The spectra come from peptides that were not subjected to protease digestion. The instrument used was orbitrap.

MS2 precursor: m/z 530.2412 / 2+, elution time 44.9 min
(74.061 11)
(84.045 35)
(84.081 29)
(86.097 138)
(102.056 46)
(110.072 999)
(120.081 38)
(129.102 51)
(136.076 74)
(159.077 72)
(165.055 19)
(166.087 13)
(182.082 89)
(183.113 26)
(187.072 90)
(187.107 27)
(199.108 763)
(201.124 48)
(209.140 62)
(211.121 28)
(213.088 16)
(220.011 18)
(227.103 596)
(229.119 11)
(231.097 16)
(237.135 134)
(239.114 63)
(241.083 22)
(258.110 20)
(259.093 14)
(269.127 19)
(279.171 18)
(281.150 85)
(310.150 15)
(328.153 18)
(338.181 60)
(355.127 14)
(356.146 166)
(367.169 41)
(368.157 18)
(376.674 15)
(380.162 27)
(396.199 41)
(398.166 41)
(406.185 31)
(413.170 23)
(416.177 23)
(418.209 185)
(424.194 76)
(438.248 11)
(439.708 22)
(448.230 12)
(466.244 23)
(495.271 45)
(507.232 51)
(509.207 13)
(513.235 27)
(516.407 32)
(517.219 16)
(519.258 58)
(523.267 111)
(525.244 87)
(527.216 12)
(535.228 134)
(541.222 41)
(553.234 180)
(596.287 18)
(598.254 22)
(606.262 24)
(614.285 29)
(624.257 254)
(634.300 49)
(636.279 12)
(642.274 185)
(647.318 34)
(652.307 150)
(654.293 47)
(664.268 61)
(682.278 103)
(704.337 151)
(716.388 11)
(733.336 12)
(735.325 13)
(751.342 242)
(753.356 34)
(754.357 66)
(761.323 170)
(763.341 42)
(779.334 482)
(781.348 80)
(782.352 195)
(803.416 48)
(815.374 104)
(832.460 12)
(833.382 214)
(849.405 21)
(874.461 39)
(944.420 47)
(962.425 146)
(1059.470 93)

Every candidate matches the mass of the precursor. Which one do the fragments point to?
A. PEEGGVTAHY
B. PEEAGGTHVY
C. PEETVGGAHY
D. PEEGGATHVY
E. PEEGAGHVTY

Selected: D, PEEGGATHVY. Totals of matched b and y ions: 9 for A, 13 for B, 7 for C, 15 for D and 11 for E.

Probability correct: 0.99
Annotated peaks:
74.06 → imm(T)
84.05 → imm(E-H2O)
102.06 → imm(E)
110.07 → imm(H)
136.08 → imm(Y)
159.08 → int EG-CO
182.08 → y1
187.07 → int EG
199.11 → a2
209.14 → int HV-CO
211.12 → int TH-CO
227.10 → b2
231.10 → int EE-CO
237.14 → int HV
239.11 → int TH
241.08 → int EE-H2O
259.09 → int EE
281.15 → y2
310.15 → int ATH
328.15 → a3
338.18 → int THV
356.15 → b3
413.17 → b4
418.21 → y3
439.71 → b9++
513.24 → a6
519.26 → y4
541.22 → b6
624.26 → b7-H2O
642.27 → b7
647.32 → y6
704.34 → y7
751.34 → a8
761.32 → b8-H2O
779.33 → b8
815.37 → y8-H2O
833.38 → y8
944.42 → y9-H2O
962.43 → y9
1059.47 → precursor